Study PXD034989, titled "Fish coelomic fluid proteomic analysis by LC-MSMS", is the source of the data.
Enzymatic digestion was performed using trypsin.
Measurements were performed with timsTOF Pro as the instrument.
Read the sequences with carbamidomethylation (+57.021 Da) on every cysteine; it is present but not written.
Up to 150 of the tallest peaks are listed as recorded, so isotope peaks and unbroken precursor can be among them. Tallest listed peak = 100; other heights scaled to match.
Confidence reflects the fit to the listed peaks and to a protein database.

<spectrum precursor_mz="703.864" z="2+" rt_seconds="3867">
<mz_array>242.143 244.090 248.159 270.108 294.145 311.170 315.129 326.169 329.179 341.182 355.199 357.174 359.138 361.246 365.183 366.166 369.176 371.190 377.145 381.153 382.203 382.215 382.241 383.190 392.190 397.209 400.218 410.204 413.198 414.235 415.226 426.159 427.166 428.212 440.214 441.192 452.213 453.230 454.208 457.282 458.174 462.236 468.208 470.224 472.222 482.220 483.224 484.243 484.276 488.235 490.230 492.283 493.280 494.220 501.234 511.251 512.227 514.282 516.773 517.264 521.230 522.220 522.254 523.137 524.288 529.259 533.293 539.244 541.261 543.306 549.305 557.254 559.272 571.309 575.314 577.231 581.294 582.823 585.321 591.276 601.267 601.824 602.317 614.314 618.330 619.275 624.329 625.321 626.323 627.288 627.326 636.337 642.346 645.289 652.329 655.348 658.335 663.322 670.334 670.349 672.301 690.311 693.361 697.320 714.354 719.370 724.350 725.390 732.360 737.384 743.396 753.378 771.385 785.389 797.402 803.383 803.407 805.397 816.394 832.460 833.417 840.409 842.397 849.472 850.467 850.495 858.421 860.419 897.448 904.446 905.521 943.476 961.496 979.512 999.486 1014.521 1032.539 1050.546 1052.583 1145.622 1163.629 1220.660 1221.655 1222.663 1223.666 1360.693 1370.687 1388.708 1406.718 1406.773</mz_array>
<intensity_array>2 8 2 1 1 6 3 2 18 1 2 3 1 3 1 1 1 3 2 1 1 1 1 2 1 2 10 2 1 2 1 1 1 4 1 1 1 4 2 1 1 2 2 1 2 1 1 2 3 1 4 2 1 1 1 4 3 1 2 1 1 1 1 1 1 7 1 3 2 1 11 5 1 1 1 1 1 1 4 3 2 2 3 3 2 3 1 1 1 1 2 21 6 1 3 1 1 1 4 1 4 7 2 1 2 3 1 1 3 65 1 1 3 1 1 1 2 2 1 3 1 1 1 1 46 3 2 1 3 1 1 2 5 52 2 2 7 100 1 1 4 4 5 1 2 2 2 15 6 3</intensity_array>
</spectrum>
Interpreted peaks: 244.09 b3, 248.16 y2, 329.18 a4, 357.17 b4, 361.25 y3, 371.19 internal EGIA, 377.15 internal TSGM, 400.22 a5, 410.20 b5-H2O, 428.21 b5, 492.28 y4, 516.77 y10-H2O²⁺, 517.26 y10-NH3²⁺, 529.26 a6, 539.24 b6-H2O, 549.31 y5, 557.25 b6, 601.82 y12-H2O²⁺, 602.32 y12-NH3²⁺, 618.33 y6-H2O, 636.34 y6, 642.35 a7, 652.33 b7-H2O, 670.33 b7, 719.37 y7-H2O, 737.38 y7, 743.40 a8, 753.38 b8-H2O, 771.39 b8, 832.46 y8-H2O, 840.41 b9-H2O, 850.47 y8, 858.42 b9, 961.50 y9-H2O, 979.51 y9, 1032.54 y10-H2O, 1050.55 y10, 1145.62 y11-H2O, 1163.63 y11, 1220.66 y12, 1221.66 y12 M+1, 1222.66 y12 M+2, 1406.72 p
Possible peptides:
#1 GEGIAELTSGMITK [secure]
Modifications: none; Formula: C59H103N15O22S; Calculated mass: 1405.7123 Da; Matched intensity: 70%; Backbone bonds with an ion: 11 of 13; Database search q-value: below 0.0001; Measured neutral mass: 1405.713 Da; Order not shown by the fragments: G1-E2, T13-K14